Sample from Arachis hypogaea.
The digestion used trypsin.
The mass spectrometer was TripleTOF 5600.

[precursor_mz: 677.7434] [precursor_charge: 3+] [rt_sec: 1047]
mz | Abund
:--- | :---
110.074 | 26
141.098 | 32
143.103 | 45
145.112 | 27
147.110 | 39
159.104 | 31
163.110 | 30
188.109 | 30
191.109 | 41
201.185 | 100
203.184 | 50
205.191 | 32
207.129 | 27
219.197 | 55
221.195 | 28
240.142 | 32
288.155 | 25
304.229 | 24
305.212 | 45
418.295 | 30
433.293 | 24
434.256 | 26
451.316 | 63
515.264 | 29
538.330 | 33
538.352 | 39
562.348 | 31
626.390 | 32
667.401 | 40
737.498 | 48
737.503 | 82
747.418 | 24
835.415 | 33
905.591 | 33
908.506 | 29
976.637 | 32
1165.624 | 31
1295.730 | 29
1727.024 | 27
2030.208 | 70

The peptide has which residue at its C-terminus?
K, lysine.

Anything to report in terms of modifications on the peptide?
Yes, the peptide is modified: an iTRAQ 8-plex tag on the N-terminus, an iTRAQ 8-plex tag on K1 and an iTRAQ 8-plex tag on K11.

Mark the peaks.
305.212 [cleaved tag] | 451.316 [y1] | 538.352 [y2] | 562.348 [b5++] | 626.390 [b7++] | 667.401 [y3] | 737.503 [b1] | 905.591 [b3] | 976.637 [b4]

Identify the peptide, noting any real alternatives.
(itraq8)-K(itraq8)PAAFAGIESK(itraq8) (99%)

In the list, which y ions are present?
y1, y2 and y3.

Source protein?
allantoinase (Ahy_A10g051072, A0A445BBF5), residues 432 to 442 (other genes whose proteins hold it: 1).

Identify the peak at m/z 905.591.
m/z 905.591: b3, the first 3 residues (KPA), charge 1+.

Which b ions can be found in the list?
b1, b3, b4, b5 and b7.